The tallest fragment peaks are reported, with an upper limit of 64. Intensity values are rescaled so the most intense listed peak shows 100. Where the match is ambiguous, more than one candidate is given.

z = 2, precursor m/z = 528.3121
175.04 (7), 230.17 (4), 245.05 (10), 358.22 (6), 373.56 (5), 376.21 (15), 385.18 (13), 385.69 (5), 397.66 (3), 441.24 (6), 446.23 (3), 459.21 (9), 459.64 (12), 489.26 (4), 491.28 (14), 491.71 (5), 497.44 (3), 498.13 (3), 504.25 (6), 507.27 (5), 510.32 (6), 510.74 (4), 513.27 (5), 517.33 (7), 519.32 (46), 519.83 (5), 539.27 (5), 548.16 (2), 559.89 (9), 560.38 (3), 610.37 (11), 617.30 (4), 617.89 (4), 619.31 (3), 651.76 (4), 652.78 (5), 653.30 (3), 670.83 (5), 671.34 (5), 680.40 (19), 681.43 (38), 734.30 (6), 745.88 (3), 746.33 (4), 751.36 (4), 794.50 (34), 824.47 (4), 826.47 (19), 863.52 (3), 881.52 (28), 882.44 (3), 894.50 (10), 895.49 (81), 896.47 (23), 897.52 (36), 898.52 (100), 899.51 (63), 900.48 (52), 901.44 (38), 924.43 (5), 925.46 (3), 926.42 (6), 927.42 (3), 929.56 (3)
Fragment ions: 519.32 (parent-H2O++); 681.43 (b4); 794.50 (b5); 881.52 (b6); 680.40 (y6); 376.21 (b1); 610.37 (b3); 245.05 (y2-NH3); 517.33 (y5); 175.04 (y1); 358.22 (y3-NH3); 539.27 (b2); 863.52 (b6-H2O); 882.44 (b6 isotope); 446.23 (y4)
Peptide call: [TMTpro]-AYAALSR
Confidence in the match: 99%
Modifications: a TMTpro tag on the N-terminus | Molecular formula: C41[13C]7H79N11[15N]2O13 | Calculated mass: 1054.6096 Da | Mass error: +0.1 ppm | Explained intensity: 27% | Bond coverage: 6 of 6 | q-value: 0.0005 | Measured neutral mass: 1054.610 Da | Residues whose order the peaks leave open: none

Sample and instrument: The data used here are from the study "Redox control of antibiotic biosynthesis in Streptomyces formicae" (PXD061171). organism=Streptomyces formicae. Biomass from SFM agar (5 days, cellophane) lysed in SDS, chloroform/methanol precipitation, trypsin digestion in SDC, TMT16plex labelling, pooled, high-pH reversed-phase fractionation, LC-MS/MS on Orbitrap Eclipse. The digestion used trypsin. Peptides were fragmented with CID and the spectra were recorded on Orbitrap Eclipse. Low-resolution MS/MS; allow 0.5 m/z on fragment masses.